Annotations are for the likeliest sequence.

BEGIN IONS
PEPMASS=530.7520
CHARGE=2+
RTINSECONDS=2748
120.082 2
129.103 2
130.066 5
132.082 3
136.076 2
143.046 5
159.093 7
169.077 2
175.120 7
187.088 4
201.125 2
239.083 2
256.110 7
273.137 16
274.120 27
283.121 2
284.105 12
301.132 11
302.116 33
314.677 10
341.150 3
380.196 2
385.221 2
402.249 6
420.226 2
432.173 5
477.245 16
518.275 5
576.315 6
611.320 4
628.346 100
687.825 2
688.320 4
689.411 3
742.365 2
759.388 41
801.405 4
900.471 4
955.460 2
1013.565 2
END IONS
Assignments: {"159.093": "immonium W", "175.120": "y_1", "274.120": "a_2", "284.105": "b_2-H2O", "302.116": "b_2", "314.677": "y_5^2", "341.150": "internal-PEN", "380.196": "y_6^2", "385.221": "y_3-NH3", "402.249": "y_3", "611.320": "y_5-NH3", "628.346": "y_5", "742.365": "y_6-NH3", "759.388": "y_6"}
Shortlist:
1. N[Deamidated]WMPENIR (prob. 95%)
Share of listed intensity explained: 68%
Precursor neutral mass: 1059.489 Da
Order not shown by the fragments: N1-W2, P4-E5, N6-I7

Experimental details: Taxon: Homo sapiens. Digest: trypsin. Dissociation method: HCD.